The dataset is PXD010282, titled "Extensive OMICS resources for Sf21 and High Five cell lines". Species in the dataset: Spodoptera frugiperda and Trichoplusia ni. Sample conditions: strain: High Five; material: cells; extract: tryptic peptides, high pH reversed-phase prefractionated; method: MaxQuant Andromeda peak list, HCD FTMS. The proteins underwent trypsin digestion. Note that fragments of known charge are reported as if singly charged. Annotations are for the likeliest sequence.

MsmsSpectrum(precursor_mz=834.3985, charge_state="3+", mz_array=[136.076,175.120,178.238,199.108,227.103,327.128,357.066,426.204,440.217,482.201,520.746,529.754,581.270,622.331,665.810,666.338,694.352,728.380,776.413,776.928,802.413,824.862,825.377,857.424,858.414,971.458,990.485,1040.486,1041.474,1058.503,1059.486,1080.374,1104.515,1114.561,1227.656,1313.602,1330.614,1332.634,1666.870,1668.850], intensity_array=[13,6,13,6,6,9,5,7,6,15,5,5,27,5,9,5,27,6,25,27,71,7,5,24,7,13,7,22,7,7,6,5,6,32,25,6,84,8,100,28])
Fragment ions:
- imm Y, 136.076
- PE-CO internal, 199.108
- PE internal, 227.103
- b5, 482.201
- b10-H2O 2+, 520.746
- b10 2+, 529.754
- b6, 581.270
- y12 2+, 665.810
- b7, 694.352
- y7, 802.413
- b8, 857.424
- b9, 971.458
- y9, 990.485
- b10-H2O, 1040.486
- b10-NH3, 1041.474
- b10, 1058.503
- y10, 1104.515
- y12-NH3, 1313.602
- y12, 1330.614
Leading candidate: GSHEAVLYNSIPENGMPQAEVMK
Certainty: very likely, 90%
Chemical formula: C107H169N29O36S2
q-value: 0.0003
Observed mass: 2500.174 Da
Residues the ladder does not order: G1-A5, P12-E13, G15-M16, P17-K23